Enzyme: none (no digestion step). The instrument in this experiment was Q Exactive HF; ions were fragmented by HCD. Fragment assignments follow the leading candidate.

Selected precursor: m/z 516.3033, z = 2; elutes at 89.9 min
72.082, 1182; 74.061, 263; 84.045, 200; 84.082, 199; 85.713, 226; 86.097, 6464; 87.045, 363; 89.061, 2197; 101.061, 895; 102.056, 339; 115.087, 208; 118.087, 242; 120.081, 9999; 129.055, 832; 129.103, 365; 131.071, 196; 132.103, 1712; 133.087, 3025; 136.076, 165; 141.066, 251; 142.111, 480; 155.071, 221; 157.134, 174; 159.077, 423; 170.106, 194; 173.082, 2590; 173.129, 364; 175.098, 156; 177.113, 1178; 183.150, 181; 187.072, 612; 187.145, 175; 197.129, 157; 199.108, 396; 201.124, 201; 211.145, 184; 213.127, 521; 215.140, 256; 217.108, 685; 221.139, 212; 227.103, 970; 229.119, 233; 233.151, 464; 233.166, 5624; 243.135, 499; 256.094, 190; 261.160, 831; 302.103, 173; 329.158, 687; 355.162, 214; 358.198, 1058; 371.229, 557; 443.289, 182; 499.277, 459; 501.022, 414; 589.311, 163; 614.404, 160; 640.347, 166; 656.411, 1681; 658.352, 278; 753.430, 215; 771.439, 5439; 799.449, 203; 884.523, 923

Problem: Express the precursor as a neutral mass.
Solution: A neutral mass of 1030.592 Da follows from (m/z − 1.00728) × 2.

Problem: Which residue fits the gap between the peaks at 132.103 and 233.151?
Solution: The distance between the peaks is 101.048, which fits the residue mass of threonine (T), 101.048.

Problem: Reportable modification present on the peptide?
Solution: Modifications to report: none.

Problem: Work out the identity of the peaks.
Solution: [(74.061, "Imm-T"), (86.097, "Imm-L/I"), (120.081, "Imm-F"), (132.103, "y1"), (183.150, "int(PL-CO)"), (201.124, "int(LD-CO)"), (211.145, "int(PL)"), (215.140, "y2-H2O"), (229.119, "int(LD)"), (233.151, "y2"), (233.166, "a2"), (261.160, "b2"), (329.158, "int(DGR)"), (443.289, "y4"), (589.311, "b5"), (656.411, "y6"), (753.430, "y7-H2O"), (771.439, "y7"), (799.449, "b7"), (884.523, "y8")]

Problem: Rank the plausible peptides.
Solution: {"FLDGRPLTL": "very strong, 99%"}

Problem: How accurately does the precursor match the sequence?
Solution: Using the theoretical m/z of 516.2978, one obtains an error of +10.6 ppm.